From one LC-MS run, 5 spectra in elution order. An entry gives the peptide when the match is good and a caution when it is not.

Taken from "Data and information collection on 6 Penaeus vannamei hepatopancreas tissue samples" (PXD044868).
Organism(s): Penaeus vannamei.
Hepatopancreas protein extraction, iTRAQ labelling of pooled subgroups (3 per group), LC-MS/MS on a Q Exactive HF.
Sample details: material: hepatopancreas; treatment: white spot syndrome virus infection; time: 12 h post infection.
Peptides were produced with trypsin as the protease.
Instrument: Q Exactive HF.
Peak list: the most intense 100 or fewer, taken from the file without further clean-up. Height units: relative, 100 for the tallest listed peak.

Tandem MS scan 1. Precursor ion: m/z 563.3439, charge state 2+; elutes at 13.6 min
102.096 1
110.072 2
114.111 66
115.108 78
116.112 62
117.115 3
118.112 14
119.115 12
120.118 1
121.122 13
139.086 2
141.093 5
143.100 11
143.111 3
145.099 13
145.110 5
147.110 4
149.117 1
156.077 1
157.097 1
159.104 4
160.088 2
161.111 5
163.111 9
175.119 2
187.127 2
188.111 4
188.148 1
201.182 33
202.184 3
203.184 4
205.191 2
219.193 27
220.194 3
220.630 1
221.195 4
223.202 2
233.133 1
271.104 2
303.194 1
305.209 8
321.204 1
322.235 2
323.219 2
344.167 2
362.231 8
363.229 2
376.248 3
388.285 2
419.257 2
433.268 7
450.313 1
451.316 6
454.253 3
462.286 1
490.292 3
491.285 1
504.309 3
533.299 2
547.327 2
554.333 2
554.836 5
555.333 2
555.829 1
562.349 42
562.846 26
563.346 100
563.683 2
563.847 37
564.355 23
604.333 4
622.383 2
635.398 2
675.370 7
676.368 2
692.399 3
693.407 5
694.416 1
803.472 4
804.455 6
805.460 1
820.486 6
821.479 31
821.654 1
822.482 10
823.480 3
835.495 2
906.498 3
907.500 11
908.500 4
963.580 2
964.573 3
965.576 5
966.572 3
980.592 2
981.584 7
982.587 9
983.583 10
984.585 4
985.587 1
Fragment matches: none made
Possible peptides: not identified
Observed mass: 1124.673 Da

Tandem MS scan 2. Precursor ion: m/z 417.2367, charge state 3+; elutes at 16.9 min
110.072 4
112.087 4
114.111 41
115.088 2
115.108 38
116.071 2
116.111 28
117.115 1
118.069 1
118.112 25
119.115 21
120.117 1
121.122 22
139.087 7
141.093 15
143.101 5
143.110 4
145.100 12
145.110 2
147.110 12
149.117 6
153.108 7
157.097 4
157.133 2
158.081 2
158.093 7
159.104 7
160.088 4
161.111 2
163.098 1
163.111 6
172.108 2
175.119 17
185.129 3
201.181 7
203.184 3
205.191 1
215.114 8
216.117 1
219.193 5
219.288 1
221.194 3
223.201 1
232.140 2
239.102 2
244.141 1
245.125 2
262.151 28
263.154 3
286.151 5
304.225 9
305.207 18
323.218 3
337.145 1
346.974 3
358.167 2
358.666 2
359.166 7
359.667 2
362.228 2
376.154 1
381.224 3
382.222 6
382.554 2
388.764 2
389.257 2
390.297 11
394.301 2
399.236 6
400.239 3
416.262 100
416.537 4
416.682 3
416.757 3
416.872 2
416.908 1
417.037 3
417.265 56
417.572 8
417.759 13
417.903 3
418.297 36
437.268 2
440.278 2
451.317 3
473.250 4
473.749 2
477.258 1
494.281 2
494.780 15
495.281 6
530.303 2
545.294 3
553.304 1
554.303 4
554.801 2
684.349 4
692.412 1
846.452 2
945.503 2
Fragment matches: none made
Possible peptides: unidentified
Observed mass: 1248.688 Da

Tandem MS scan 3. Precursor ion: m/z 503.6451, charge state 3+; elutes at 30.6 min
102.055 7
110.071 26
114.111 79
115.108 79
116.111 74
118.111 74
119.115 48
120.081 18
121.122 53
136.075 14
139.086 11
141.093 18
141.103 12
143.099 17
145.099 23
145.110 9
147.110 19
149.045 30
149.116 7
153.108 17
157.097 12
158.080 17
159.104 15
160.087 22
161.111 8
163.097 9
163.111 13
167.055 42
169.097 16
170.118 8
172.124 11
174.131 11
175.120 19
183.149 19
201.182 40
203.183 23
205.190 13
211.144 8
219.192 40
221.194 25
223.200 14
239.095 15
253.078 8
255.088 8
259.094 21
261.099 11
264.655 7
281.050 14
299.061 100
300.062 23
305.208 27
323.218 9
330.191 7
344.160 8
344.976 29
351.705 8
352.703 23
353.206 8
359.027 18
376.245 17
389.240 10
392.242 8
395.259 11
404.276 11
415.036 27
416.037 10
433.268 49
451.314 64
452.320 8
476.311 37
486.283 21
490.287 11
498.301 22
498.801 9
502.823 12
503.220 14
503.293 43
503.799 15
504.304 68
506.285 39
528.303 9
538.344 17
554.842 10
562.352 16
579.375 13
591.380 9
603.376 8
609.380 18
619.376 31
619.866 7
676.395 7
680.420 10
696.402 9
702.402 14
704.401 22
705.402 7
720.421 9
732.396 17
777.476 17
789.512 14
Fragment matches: tag reporter = 114.111, tag reporter = 115.108, tag reporter = 116.111, tag reporter = 118.111, tag reporter = 119.115, tag reporter = 121.122, b1 = 392.242, y4++ = 395.259, y1 = 451.314, y1 13C = 452.320, b2 = 506.285, y2-NH3 = 562.352, y2 = 579.375, a3 = 591.380, b3 = 619.376, b4-H2O = 702.402, b4 = 720.421, y4 = 789.512
Possible peptides:
1) [iTRAQ8plex]-SNLTPLQK[iTRAQ8plex] | 0.90
Protein: Ankyrin (C7M84_011259, A0A423T2G5)
Position in protein: 197-204
Observed mass: 1507.913 Da

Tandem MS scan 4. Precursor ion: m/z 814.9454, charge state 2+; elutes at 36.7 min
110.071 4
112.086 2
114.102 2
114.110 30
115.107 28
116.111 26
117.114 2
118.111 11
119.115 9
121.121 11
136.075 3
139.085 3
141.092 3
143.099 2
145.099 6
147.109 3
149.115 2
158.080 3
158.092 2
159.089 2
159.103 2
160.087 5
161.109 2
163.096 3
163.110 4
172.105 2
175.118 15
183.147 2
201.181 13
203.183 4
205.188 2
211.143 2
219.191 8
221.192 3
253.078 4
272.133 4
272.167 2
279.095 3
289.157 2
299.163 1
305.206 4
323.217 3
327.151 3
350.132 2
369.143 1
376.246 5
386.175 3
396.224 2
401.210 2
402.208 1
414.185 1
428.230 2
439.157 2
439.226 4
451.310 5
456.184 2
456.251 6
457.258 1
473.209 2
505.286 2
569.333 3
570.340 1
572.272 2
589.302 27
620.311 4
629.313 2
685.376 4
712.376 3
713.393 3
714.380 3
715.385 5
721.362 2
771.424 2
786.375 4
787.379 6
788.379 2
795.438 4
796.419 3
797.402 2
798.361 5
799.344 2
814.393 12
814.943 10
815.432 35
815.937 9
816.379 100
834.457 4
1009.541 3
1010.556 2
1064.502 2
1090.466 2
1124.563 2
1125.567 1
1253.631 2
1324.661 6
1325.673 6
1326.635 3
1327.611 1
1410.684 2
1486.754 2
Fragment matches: R-NH3 immonium = 112.086, tag reporter = 114.102, tag reporter = 114.110, tag reporter = 115.107, tag reporter = 116.111, tag reporter = 117.114, tag reporter = 118.111, tag reporter = 119.115, tag reporter = 121.121, y1-NH3 = 158.092, y1 = 175.118, b1 = 376.246, y4-NH3 = 439.226, y4 = 456.251, y4 13C = 457.258, b2 = 505.286, y5 = 569.333, y5 13C = 570.340, b3 = 620.311, b4 = 721.362, y7 = 795.438, prec++ = 814.943, b5 = 834.457, y9 = 1009.541, y10 = 1124.563, y10 13C = 1125.567, y11 = 1253.631
Possible peptides:
1) [iTRAQ8plex]-AEDTLPELPPSR | 0.90
Protein: Putative basement membrane-specific heparan sulfate proteoglycan core protein isoform X11 (C7M84_005268, A0A3R7SUV3)
Position in protein: 1373-1384
Observed mass: 1627.876 Da

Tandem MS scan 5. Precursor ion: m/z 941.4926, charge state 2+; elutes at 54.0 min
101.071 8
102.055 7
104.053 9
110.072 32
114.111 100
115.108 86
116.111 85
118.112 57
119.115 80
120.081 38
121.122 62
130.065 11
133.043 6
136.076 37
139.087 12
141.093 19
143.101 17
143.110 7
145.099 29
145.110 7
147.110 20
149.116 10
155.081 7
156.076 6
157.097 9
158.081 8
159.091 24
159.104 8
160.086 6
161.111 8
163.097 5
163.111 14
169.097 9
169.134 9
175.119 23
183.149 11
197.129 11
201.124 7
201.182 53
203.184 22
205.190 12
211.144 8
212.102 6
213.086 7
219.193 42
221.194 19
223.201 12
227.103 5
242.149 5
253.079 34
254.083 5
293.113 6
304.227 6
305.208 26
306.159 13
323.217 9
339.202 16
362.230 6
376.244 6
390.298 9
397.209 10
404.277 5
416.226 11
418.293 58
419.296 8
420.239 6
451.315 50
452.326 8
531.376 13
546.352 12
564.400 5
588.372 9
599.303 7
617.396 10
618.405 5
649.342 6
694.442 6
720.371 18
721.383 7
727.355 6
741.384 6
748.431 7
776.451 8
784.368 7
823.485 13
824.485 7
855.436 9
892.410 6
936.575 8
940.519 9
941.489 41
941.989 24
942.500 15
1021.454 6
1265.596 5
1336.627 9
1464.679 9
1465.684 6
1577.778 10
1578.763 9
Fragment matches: Q immonium = 101.071, E immonium = 102.055, M immonium = 104.053, tag reporter = 114.111, tag reporter = 115.108, tag reporter = 116.111, tag reporter = 118.112, tag reporter = 119.115, tag reporter = 121.122, y1 = 175.119, y2 = 306.159, a1 = 390.298, b1 = 418.293, b1 13C = 419.296, b2 = 546.352, b3 = 617.396, y5 = 649.342, y6 = 720.371, b4 = 748.431, y8 = 892.410, prec++ = 941.489, prec++ 13C = 941.989, y9 = 1021.454, y11 = 1265.596, y12 = 1336.627, y13 = 1464.679, y13 13C = 1465.684
Possible peptides:
1) [iTRAQ8plex]-LQAMIEGDAITEMR | 0.98
Protein: Ketimine reductase mu-crystallin (C7M84_010226, A0A423T4M2)
Position in protein: 114-127
Observed mass: 1880.971 Da